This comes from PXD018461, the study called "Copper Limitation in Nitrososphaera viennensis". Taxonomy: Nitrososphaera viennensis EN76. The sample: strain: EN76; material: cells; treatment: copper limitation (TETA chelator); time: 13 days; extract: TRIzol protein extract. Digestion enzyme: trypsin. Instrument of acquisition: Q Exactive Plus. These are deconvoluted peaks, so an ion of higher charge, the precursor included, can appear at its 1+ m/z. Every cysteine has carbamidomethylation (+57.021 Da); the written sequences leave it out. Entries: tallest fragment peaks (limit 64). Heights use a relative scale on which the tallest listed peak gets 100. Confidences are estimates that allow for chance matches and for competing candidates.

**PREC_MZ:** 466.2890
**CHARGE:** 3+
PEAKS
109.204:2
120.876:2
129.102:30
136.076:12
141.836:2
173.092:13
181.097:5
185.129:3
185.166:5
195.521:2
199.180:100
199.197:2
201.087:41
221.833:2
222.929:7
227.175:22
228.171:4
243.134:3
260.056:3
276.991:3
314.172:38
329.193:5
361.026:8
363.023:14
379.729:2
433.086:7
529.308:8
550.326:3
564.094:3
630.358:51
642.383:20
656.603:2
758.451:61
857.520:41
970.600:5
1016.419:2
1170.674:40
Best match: LIAEIVKTSLGPR
Conf.: very high
Modified residues: none; Elemental formula: C63H113N17O18; Share of listed intensity explained: 80%; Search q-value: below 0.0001; From protein: Archaeal thermosome (ths5, A0A060HJE7); Protein's organism: Nitrososphaera viennensis; Neutral mass: 1395.845 Da
Ions assigned:
m/z 173.09: int AE-CO
m/z 185.13: int IA
m/z 199.18: a2
m/z 201.09: int AE
m/z 227.18: b2
m/z 228.17: int VK
m/z 243.13: int EI
m/z 314.17: int IAE
m/z 329.19: y3
m/z 379.73: y7^2
m/z 529.31: y5
m/z 550.33: y10^2
m/z 630.36: y6
m/z 642.38: y12^2
m/z 758.45: y7
m/z 857.52: y8
m/z 970.60: y9
m/z 1170.67: y11